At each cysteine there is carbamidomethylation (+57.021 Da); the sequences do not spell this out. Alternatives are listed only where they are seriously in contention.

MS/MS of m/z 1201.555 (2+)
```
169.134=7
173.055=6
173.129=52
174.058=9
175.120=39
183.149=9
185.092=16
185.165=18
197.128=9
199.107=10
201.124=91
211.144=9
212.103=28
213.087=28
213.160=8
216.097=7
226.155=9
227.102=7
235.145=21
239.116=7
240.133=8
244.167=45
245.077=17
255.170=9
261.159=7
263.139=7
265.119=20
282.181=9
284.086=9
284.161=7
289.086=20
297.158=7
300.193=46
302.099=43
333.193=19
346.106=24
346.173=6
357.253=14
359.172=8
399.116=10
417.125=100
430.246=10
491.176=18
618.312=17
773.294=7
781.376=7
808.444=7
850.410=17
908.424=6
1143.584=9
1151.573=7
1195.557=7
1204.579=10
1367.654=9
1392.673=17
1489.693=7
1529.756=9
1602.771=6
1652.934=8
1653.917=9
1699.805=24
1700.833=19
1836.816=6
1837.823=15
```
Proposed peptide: [Acetyl]-MDGEDIPNFSSLKEETAYWK
Reliability: 0.70
Close rivals: nothing close
Precursor neutral mass: 2401.095 Da
Annotation:
mz,ion
333.193,y2
1602.771,y13
1699.805,y14
850.410,y14^2
174.058,b1
289.086,b2
346.106,b3
908.424,y7-H2O

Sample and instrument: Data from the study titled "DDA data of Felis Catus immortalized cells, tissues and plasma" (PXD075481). Sample origin: Felis catus. Experimental condition: material: brain tissue; health: healthy. Proteolysis: trypsin. Precursors were fragmented using HCD; instrument: Q Exactive HF.